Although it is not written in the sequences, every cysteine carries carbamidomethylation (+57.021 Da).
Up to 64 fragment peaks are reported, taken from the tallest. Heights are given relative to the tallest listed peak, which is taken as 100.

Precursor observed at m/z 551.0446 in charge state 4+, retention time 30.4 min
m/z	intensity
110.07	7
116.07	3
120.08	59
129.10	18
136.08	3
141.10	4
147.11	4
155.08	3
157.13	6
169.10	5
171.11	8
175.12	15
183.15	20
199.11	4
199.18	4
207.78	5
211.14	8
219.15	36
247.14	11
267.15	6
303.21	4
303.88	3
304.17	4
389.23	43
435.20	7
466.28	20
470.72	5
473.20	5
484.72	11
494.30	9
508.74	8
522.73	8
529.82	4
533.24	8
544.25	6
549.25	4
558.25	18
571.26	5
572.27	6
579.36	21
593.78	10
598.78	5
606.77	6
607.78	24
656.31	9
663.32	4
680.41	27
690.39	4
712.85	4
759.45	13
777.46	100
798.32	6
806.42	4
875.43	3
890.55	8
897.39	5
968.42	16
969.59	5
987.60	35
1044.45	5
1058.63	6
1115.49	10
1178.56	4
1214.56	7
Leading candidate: VFGAHKDCEVAPLPTIYKR, probability 99%
PTMs: only the fixed ones; Chemical formula: C100H157N27O27S; Precursor error: +1.4 ppm; Explained intensity: 73%; Bonds covered: 12 of 18; Species: Homo sapiens
Fragment assignments: 110.07 (Imm-H), 120.08 (Imm-F), 136.08 (Imm-Y), 141.10 (internal-AP-CO), 169.10 (internal-AP), 171.11 (internal-VA), 175.12 (y1), 183.15 (internal-PL-CO), 199.11 (internal-PT), 211.14 (internal-PL), 219.15 (a2), 247.14 (b2), 303.21 (y2), 304.17 (b3), 389.23 (y6^2+), 466.28 (y3), 494.30 (y8^2+), 522.73 (b9^2+), 529.82 (y9^2+), 572.27 (b10^2+), 579.36 (y4), 598.78 (b11-H2O^2+), 607.78 (b11^2+), 656.31 (b12^2+), 680.41 (y5), 712.85 (b13^2+), 759.45 (y6-H2O), 777.46 (y6), 890.55 (y7), 969.59 (y8-H2O), 987.60 (y8), 1044.45 (b9), 1058.63 (y9), 1214.56 (b11)

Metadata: Sample species: Homo sapiens. Sample details: material: right atrium biopsy; clinical group: mitral valve regurgitation; fraction: 5. enzyme=trypsin. Mass spectrometer: Q Exactive. Fragmentation method: HCD.